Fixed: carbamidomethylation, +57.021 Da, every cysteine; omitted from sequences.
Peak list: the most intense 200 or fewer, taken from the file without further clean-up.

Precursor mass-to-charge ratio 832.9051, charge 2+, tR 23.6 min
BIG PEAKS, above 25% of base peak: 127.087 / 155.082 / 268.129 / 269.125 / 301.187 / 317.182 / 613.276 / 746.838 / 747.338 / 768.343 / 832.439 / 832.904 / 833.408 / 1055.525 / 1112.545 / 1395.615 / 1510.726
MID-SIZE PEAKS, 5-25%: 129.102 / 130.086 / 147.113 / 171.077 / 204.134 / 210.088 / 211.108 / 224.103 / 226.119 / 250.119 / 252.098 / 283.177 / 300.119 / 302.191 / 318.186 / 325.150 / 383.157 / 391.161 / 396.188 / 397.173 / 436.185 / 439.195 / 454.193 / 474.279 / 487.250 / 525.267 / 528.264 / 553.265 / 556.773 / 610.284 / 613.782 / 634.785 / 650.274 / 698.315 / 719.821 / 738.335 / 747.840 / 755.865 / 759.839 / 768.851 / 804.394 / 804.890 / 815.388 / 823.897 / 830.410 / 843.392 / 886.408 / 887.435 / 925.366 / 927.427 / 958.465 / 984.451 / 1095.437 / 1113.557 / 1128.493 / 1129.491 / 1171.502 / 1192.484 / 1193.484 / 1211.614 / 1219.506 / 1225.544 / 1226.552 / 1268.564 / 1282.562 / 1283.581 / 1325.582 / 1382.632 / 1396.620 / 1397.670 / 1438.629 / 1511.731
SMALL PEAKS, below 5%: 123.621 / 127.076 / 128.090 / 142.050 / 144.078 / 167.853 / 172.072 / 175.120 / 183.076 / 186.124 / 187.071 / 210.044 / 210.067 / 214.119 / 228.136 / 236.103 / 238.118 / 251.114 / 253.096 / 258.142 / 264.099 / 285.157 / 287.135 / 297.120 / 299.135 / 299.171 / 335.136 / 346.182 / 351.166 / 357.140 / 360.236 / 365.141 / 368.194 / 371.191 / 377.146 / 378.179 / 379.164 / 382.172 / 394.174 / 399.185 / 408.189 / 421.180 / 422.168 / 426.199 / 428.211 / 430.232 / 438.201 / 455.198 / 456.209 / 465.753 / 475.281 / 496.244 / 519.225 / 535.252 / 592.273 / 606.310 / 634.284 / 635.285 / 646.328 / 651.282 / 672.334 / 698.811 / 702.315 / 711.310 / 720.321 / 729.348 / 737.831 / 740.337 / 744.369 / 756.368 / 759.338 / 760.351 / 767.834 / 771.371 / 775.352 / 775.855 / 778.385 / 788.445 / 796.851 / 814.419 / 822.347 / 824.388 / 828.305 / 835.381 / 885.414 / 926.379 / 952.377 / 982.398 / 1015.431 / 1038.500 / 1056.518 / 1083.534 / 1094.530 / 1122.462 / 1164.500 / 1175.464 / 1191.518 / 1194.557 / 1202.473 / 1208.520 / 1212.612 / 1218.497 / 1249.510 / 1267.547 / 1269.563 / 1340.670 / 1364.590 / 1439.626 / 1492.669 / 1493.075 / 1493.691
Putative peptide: GPP(ox)GEVGPAGPSGDNGRK
P(correct): 90%
Other contenders: n/a
Chemical formula: C68H109N23O26; Theoretical neutral mass: 1663.7914 Da; Matched intensity: 42%; From protein: Nematode cuticle collagen N-terminal domain-containing protein (col-140, Q19813); Taxon: Caenorhabditis elegans; Measured neutral mass: 1663.796 Da
Ion assignments: 127.087 (a2), 128.090 (a2 M+1), 129.102 (y1-H2O), 130.086 (y1-NH3), 144.078 (int NG-CO), 147.113 (y1), 155.082 (b2), 171.077 (int P(ox)G), 172.072 (int NG), 187.071 (int GE), 211.108 (int PP(ox)), 226.119 (int GPA), 250.119 (b3-H2O), 268.129 (b3), 299.135 (int GPSG), 300.119 (int P(ox)GE), 325.150 (b4), 357.140 (int PSGD), 360.236 (y3), 397.173 (int PP(ox)GE), 399.185 (int P(ox)GEV), 426.199 (a5), 436.185 (b5-H2O), 454.193 (b5), 455.198 (b5 M+1), 456.209 (int P(ox)GEVG), 474.279 (y4), 475.281 (y4 M+1), 525.267 (a6), 528.264 (y11^2), 535.252 (b6-H2O), 553.265 (b6), 556.773 (y12^2), 592.273 (b7-H2O), 606.310 (y13^2), 610.284 (b7), 646.328 (y6), 755.865 (y16^2), 756.368 (y16^2 M+1), 804.394 (y17^2), 804.890 (y17^2 M+1), 823.897 (parent-H2O^2), 824.388 (parent-NH3^2), 830.410 (y8), 832.904 (parent^2), 833.408 (parent^2 M+1), 887.435 (y9), 958.465 (y10), 1038.500 (y11-NH3), 1055.525 (y11), 1094.530 (y12-H2O), 1112.545 (y12), 1113.557 (y12 M+1), 1191.518 (b14), 1211.614 (y13), 1212.612 (y13 M+1), 1397.670 (y15), 1493.691 (y16-NH3), 1510.726 (y16), 1511.731 (y16 M+1)

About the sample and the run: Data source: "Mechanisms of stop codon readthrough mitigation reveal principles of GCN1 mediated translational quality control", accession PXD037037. The study's record names Caenorhabditis elegans and Homo sapiens. Proteins were subjected to digestion with trypsin. Recorded with HCD fragmentation (instrument: Q Exactive HF).